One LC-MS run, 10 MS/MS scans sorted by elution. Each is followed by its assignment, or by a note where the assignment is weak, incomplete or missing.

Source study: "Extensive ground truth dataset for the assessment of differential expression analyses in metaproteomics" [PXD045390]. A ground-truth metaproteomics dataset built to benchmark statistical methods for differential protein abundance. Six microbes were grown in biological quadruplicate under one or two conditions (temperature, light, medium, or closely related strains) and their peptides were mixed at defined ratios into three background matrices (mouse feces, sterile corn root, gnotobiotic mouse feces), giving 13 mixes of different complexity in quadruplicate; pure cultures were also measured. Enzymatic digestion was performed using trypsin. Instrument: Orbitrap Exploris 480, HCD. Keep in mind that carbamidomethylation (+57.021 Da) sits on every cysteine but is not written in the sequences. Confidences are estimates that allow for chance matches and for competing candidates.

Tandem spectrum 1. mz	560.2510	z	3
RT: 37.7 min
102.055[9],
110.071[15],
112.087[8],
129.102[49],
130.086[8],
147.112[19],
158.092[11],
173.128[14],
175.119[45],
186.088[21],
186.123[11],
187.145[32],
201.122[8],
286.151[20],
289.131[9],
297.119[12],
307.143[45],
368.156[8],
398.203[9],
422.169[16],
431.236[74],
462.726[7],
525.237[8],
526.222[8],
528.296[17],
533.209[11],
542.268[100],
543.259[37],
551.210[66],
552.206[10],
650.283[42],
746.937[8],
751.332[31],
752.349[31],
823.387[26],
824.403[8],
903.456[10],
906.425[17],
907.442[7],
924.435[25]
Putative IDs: no peptide assigned

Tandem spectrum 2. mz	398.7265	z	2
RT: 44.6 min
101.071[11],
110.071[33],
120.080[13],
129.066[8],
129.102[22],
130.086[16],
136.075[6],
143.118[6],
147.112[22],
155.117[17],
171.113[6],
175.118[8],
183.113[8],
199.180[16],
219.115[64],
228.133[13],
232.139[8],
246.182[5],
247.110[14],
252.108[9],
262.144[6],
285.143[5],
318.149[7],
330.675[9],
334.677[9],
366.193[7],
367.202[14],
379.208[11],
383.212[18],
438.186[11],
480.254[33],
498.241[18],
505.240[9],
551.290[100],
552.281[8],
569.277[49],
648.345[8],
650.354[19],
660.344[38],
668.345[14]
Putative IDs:
* HVAATAAR	speculative
Matched peaks: imm H = 110.07, y1 = 175.12, b4 = 379.21, b5 = 480.25, b6 = 551.29

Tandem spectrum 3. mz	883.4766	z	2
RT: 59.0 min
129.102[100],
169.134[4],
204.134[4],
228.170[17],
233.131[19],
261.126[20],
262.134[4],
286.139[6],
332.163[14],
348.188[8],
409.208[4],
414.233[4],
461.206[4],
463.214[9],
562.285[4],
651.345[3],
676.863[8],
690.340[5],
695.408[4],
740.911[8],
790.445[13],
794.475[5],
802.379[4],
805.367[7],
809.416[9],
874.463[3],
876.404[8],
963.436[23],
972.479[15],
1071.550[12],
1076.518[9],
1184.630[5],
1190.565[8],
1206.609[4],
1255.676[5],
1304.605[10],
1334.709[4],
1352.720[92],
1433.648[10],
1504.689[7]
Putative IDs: unidentified
A peptide near this m/z would explain some peaks: M[Oxidation]LAENNLSADQVDGSGK/2 at m/z 882.91, with y2 = 204.13, b2 = 261.13, b3 = 332.16, y4 = 348.19, b4 = 461.21, y5 = 463.21, y6 = 562.29, y7 = 690.34, b7 = 802.38, y8 = 805.37, y9 = 876.40, y10 = 963.44, y11 = 1076.52, y12 = 1190.57, y13 = 1304.61, y14 = 1433.65, y15 = 1504.69

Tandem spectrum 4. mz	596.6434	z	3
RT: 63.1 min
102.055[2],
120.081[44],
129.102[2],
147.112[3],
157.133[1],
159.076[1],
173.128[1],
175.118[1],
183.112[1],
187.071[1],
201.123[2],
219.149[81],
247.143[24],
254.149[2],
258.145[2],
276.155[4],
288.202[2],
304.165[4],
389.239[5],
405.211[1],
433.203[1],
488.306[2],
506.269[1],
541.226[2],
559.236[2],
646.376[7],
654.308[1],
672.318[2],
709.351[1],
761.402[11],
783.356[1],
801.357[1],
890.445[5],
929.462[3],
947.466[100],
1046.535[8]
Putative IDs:
* LSAVEAGEDVKGVEASAR	tentative
Matched peaks: imm E = 102.06, a2 = 173.13, y1 = 175.12, b2-H2O = 183.11, b2 = 201.12, b3-H2O = 254.15, y7-NH3 = 672.32, y14++ = 709.35
Probably co-isolated: FVGEDGTVIEK/2 at m/z 597.31, with y1 = 147.11, b2 = 247.14, y2 = 276.16, b3 = 304.17, y3 = 389.24, y4 = 488.31, y6 = 646.38, y7 = 761.40, y8 = 890.45, y9 = 947.47, y10 = 1046.54

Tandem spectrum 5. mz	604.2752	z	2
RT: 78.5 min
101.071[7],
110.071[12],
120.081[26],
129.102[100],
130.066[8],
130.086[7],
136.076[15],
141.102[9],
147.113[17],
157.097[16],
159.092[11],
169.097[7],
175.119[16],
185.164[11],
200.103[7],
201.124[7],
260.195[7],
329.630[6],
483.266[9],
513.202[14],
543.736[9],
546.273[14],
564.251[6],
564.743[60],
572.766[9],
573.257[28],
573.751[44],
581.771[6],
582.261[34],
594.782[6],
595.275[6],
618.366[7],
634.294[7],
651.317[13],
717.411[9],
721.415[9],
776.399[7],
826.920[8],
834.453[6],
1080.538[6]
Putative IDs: no reliable match

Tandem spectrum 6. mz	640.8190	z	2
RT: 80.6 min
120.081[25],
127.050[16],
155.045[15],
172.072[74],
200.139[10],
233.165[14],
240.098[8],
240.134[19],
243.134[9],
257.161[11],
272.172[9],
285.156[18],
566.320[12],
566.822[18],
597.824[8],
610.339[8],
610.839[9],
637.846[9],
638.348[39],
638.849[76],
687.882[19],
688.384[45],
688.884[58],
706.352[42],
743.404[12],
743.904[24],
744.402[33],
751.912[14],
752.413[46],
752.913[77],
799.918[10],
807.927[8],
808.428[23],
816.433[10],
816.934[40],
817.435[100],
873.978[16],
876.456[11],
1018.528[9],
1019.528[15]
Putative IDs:
* AGFEGIPEAYAR	tentative
Matched peaks: imm F = 120.08, y6 = 706.35, y8 = 876.46

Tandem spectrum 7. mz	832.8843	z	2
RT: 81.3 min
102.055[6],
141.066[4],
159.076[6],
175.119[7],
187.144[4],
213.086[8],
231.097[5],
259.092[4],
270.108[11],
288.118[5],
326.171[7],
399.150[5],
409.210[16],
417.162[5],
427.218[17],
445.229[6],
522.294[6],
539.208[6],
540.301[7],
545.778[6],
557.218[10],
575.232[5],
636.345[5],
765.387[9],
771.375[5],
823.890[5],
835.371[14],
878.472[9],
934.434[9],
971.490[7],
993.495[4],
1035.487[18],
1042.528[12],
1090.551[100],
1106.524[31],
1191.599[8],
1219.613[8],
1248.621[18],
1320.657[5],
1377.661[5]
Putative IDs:
* ASEEGTPDIENLYAR	good
PTMs: none | Chemical formula: C70H109N19O28
Matched peaks: imm E = 102.06, b2-H2O = 141.07, b2 = 159.08, y1 = 175.12, int PD = 213.09, int EE-CO = 231.10, int EE = 259.09, b3-H2O = 270.11, b3 = 288.12, int PDI = 326.17, b4-H2O = 399.15, b4 = 417.16, int TPDI = 427.22, y9++ = 545.78, b6-H2O = 557.22, b6 = 575.23, y5 = 636.35, y6 = 765.39, prec-H2O++ = 823.89, y7 = 878.47, y8 = 993.50, y9 = 1090.55, y10 = 1191.60, y11 = 1248.62, y12 = 1377.66

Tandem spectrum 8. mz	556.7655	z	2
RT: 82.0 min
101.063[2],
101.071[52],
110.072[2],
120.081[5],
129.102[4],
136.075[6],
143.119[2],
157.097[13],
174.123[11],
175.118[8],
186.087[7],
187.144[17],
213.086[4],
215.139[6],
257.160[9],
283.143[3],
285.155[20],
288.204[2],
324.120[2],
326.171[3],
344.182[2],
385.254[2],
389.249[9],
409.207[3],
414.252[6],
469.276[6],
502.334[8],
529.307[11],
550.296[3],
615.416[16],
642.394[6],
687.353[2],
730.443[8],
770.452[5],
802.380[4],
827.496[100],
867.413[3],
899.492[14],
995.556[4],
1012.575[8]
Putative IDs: no reliable match
A peptide near this m/z would explain some peaks: VGQPDLLTIR/2 at m/z 556.33, with b2 = 157.10, y1 = 175.12, b3 = 285.16, y2 = 288.20, y3 = 389.25, y4 = 502.33, y5 = 615.42, y6 = 730.44, y7 = 827.50, y9 = 1012.58

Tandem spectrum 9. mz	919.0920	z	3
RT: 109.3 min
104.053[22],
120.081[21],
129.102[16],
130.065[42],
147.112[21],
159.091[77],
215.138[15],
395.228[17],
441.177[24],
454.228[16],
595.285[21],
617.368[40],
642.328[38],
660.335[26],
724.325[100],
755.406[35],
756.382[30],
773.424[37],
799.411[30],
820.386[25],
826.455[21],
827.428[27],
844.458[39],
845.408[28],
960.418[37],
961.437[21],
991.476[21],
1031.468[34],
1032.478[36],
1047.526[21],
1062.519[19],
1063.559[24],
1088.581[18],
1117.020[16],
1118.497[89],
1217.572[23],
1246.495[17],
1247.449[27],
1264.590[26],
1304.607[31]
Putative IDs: unidentified

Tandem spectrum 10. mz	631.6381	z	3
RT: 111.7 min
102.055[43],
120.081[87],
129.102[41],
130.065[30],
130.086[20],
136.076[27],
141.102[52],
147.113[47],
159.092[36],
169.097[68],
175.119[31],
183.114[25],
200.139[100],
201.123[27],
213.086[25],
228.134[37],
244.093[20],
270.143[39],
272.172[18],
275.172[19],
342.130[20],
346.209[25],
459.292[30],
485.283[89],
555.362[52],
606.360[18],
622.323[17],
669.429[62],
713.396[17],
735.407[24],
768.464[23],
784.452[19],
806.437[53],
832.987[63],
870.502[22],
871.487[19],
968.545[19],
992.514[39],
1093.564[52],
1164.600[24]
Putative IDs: not identified